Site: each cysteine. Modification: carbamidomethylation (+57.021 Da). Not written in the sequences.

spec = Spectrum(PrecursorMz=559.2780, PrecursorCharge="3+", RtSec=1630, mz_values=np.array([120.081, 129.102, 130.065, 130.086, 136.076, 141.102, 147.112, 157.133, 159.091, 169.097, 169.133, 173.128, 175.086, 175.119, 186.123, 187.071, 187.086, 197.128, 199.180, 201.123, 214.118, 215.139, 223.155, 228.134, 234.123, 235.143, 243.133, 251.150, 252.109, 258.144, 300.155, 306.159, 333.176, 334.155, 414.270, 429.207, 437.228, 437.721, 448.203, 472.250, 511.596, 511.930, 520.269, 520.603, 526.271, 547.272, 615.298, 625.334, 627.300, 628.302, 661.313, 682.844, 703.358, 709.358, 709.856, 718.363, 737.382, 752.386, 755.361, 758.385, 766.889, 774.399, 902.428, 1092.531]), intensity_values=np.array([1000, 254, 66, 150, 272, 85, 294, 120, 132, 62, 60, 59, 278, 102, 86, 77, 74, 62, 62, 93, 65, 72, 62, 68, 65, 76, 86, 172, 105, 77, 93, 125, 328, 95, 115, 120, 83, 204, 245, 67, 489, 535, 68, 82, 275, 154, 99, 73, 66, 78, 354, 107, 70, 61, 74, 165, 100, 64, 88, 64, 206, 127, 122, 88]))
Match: FWLHNGFINVDGEK
Probability: 0.99
Elemental formula: C79H110N20O21; Calculated mass: 1674.8154 Da; Mass error: -1.9 ppm; Intensity explained: 41%; Bonds covered: 10 of 13; Residues whose order the peaks leave open: F1-W2, N5-G6, G12-E13
Peak assignments: immonium F at 120.08, y6 at 661.31, y3 at 333.18, y1 at 147.11, y1-18 at 129.10, y4 at 448.20, y5 at 547.27, y1-17 at 130.09, immonium W at 159.09, y7 at 774.40, a2 at 306.16, b7 at 902.43, y11(2+) at 615.30, b2 at 334.16, y10 at 1092.53, b6 at 755.36, internal-WLH at 437.23, y2-18 at 258.14

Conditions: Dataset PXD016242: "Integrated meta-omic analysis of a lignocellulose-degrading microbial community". Sample conditions: organism: SEM1b microbial consortium (Ruminiclostridium thermocellum, Coprothermobacter proteolyticus, Methanothermobacter thermautotrophicus and others); material: cells from culture; medium: spruce cellulose medium; time: 18 h. Protease: trypsin. Recorded with HCD fragmentation (instrument: Q Exactive).